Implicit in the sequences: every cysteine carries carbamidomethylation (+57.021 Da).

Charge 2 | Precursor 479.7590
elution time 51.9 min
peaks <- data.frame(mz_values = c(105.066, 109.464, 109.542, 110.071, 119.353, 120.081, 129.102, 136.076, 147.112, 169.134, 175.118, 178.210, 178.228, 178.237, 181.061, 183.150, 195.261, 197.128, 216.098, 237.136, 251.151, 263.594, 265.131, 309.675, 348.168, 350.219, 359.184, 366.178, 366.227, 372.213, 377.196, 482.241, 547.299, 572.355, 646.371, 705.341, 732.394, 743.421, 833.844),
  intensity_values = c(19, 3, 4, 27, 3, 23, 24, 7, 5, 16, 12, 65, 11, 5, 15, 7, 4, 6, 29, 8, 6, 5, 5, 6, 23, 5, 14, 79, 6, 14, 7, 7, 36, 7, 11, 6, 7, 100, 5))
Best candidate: SQPVGLW(+15.99)R (very likely)
Calculated monoisotopic mass: 957.5032 Da
Matched intensity: 35%
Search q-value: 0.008
Observed mass: 957.503 Da
Stretches of unproven order: S1-Q2, G5-L6
What each peak is:
mz,ion
743.421,y6
547.299,y4
216.098,b2
359.184,y2-18
372.213,y6(2+)
175.118,y1
646.371,y5
377.196,y2

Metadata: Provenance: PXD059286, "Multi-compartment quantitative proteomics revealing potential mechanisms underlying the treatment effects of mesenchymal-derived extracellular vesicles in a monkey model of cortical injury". Taxon: Macaca mulatta. Conditions of this sample: material: depleted plasma; health: cortical injury of primary motor cortex; time: 14 days after injury (before second infusion). The enzyme used for digestion was trypsin. For these measurements the instrument was Orbitrap Fusion Lumos and fragmentation was done by HCD.